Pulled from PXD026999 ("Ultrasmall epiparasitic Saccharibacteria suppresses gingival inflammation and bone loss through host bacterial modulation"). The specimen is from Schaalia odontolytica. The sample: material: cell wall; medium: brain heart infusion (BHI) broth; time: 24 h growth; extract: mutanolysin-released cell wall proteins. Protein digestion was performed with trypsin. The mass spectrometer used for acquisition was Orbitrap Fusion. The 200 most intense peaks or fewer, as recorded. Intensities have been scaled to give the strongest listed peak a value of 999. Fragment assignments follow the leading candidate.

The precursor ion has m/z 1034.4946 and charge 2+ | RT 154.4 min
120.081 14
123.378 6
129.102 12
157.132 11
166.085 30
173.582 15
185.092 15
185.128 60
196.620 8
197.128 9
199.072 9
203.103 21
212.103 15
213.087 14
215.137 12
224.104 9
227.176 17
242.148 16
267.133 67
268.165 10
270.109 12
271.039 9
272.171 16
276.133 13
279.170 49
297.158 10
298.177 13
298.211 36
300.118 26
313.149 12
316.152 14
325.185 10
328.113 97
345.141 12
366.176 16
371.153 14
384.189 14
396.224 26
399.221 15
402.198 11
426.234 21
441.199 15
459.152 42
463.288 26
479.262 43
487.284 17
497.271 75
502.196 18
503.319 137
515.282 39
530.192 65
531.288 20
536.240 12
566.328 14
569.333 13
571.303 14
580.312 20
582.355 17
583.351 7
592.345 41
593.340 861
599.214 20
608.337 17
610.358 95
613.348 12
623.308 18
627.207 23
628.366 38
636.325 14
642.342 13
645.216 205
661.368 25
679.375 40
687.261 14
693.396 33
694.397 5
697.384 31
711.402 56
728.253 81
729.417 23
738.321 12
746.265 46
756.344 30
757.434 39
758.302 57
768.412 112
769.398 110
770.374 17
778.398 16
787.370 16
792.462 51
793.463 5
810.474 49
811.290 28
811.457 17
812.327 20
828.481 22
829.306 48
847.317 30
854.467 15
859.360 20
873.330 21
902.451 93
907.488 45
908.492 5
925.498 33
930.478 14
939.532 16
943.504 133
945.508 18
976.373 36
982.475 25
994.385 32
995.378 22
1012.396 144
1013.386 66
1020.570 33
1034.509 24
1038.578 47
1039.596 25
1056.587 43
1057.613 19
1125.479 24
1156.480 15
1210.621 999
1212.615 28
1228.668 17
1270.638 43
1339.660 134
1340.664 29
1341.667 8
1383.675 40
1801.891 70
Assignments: 166.09 [y1 +F], 267.13 [y2 +T], 1012.40 [y9], 1125.48 [y10 +L], 185.13 [b2 +LA], 515.28 [b6], 628.37 [b7 +I], 729.42 [b8 +T], 828.48 [b9 +V], 943.50 [b10 +D], 1056.59 [b11 +L], 1383.68 [b14 +PDD], 536.24 [y5-H2O], 994.39 [y9-H2O], 396.22 [b5-H2O], 497.27 [b6-H2O], 610.36 [b7-H2O], 711.40 [b8-H2O], 810.47 [b9-H2O], 925.50 [b10-H2O], 1038.58 [b11-H2O], 157.13 [a2], 487.28 [a6], 120.08 [imm. F]
Leading candidate: LAAGTTITVDLPDDMADTTF, very strong
Elemental formula: C89H142N20O34S | Monoisotopic mass: 2066.9718 Da | Taxon: Schaalia odontolytica | Observed mass: 2066.975 Da | Peptide ends: one end was not made by the enzyme | Residues whose order the peaks leave open: L1-A2, A3-T6, P12-D14, M15-T18